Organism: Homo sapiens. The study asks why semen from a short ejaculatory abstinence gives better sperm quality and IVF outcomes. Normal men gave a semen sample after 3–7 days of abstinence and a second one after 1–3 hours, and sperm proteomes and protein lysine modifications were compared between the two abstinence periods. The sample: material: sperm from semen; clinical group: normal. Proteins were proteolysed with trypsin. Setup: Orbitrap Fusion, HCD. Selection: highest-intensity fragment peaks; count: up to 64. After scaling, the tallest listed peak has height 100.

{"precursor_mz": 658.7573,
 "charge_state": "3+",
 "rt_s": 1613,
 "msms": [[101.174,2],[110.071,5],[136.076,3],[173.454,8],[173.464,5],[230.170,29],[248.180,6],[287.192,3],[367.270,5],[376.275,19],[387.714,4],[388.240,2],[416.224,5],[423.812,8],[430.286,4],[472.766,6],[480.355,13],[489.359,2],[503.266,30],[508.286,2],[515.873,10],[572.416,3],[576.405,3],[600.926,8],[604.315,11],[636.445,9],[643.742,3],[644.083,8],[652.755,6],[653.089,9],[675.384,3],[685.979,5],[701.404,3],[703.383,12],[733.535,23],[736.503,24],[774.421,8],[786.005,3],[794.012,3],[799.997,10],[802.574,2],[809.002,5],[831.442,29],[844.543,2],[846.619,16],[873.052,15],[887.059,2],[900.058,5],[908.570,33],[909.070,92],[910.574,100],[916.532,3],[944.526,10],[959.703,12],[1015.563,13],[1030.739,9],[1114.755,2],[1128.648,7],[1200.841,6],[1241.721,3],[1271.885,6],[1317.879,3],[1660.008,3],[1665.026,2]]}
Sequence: [TMT6plex]-GTDTVAGLALIK[TMT6plex]K[TMT6plex] - 99%
Modifications: a TMT 6/10/11-plex tag on the N-terminus, a TMT 6/10/11-plex tag on K12 and a TMT 6/10/11-plex tag on K13 | Elemental formula: C81[13C]12H163N18[15N]3O24 | Error: +0.4 ppm | Intensity explained: 52% | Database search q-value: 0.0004 | Protein: Nicotinamide phosphoribosyltransferase (NAMPT, P43490) | Location: 217-229 | Organism: Homo sapiens | Precursor neutral mass: 1973.250 Da | Residues the ladder does not order: none
Fragment matches: 230.170 = tag ion; 287.192 = b1; 367.270 = y2²⁺; 376.275 = y1; 388.240 = b2; 423.812 = y3²⁺; 480.355 = y4²⁺; 503.266 = b3; 515.873 = y5²⁺; 572.416 = y6²⁺; 600.926 = y7²⁺; 604.315 = b4; 636.445 = y8²⁺; 652.755 = precursor-H2O³⁺; 653.089 = precursor-H2O³⁺ iso1; 675.384 = a5; 685.979 = y9²⁺; 703.383 = b5; 733.535 = y2; 736.503 = y10²⁺; 774.421 = b6; 794.012 = y11²⁺; 799.997 = b12²⁺; 831.442 = b7; 844.543 = y12²⁺; 846.619 = y3; 916.532 = a8; 944.526 = b8; 959.703 = y4; 1015.563 = b9; 1030.739 = y5; 1128.648 = b10; 1200.841 = y7; 1241.721 = b11; 1271.885 = y8